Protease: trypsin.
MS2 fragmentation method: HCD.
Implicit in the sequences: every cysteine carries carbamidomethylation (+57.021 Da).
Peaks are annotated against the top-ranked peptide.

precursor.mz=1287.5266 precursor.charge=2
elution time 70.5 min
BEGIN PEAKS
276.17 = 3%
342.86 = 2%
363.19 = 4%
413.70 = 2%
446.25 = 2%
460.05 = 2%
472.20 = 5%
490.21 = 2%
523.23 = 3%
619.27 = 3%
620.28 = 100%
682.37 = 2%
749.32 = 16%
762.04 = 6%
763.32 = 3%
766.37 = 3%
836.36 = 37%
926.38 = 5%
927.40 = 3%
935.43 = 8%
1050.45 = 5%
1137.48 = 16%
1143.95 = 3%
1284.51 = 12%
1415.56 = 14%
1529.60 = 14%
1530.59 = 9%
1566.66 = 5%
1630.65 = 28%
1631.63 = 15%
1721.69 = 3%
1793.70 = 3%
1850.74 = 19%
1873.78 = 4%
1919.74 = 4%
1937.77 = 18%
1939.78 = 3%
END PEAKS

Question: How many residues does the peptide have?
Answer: The peptide is 23 residues long.

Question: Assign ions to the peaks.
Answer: y2 +TR (276.17); y3 +S (363.19); y4 +C (523.23); y5 +P (620.28); y6 +E (749.32); y7 +S (836.36); y8 +V (935.43); y9 +D (1050.45); y10 +S (1137.48); y11 +M(ox) (1284.51); y12 +M (1415.56); y13 +N (1529.60); y14 +T (1630.65); y15 +Y (1793.70); y16 +G (1850.74); y17 +S (1937.77); y20++ +SDF (1143.95); b5 (490.21); y14-CH4SO (1566.66); y17-CH4SO (1873.78); y17-H2O (1919.74); b5-H2O (472.20); b6-H2O (619.27); b8-H2O (763.32); b9-H2O (926.38)

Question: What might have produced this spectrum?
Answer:
* TSVSDFSGYTNMM(ox)SDVSEPCSTR (prob. 0.95)
* TSVSDFSGYTNM(ox)MSDVSEPCSTR (prob. 0.05)

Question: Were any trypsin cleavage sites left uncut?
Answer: No.

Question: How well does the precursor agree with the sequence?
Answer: Taking 1287.5251 as the calculated m/z, the error equals +1.2 ppm.